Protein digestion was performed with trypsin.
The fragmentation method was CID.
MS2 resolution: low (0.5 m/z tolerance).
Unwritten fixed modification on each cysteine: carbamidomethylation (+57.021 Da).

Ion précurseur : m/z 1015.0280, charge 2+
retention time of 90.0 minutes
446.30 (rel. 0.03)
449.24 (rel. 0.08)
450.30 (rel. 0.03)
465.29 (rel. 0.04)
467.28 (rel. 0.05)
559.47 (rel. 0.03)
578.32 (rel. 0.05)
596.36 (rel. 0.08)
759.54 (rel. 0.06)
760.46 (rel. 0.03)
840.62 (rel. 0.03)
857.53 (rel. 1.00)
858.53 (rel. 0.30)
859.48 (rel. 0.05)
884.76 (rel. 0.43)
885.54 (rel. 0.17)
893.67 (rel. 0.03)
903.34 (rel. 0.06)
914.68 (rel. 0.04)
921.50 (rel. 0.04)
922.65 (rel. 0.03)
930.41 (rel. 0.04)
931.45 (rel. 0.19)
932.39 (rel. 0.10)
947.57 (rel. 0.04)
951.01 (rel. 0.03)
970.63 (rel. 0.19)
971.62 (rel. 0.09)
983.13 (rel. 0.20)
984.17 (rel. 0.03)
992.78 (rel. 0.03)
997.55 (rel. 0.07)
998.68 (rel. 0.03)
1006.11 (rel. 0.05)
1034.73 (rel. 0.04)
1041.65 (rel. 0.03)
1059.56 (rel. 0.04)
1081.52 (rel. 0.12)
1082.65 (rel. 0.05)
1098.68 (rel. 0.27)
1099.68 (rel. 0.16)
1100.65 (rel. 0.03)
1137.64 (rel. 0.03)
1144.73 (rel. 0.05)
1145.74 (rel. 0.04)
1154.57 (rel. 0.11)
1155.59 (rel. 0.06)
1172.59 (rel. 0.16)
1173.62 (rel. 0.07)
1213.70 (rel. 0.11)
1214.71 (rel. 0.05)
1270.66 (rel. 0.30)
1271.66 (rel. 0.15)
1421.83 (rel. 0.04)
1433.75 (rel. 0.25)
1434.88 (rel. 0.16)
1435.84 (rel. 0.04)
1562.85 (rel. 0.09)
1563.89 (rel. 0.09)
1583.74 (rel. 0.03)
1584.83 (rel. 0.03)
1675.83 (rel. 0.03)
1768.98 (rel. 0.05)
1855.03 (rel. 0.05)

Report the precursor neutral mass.
Take the m/z, subtract 1.00728, multiply what remains by 2, and you get 2028.041 Da.

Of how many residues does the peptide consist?
It contains 18 residues.

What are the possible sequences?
{"[-17.0265]-QNKLEYGDQLPSNLSIAR": "probable"}

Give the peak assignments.
  446.30 y4
  559.47 y5
  760.46 y7
  857.53 y8
  970.63 y9
  1098.68 y10
  1213.70 y11
  1270.66 y12
  1433.75 y13
  1562.85 y14
  1675.83 y15
  467.28 b4
  596.36 b5
  759.54 b6
  931.45 b8
  1059.56 b9
  1172.59 b10
  1583.74 b14
  1855.03 b17
  449.24 b4-H2O
  578.32 b5-H2O
  1041.65 b9-H2O
  1154.57 b10-H2O
  1006.11 p-H2O++
  858.53 y8 13C
  932.39 b8 13C
  971.62 y9 13C
  1099.68 y10 13C
  1173.62 b10 13C
  1214.71 y11 13C
  1271.66 y12 13C
  1434.88 y13 13C
  1563.89 y14 13C
  1584.83 b14 13C

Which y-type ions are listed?
y4, y5, y7, y8, y9, y10, y11, y12, y13, y14 and y15.

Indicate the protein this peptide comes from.
Transcriptional regulator, GntR family protein (NWMN_1186, A0A0H3K8E7), residues 20 to 37.

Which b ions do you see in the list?
b4, b5, b6, b8, b9, b10, b14 and b17.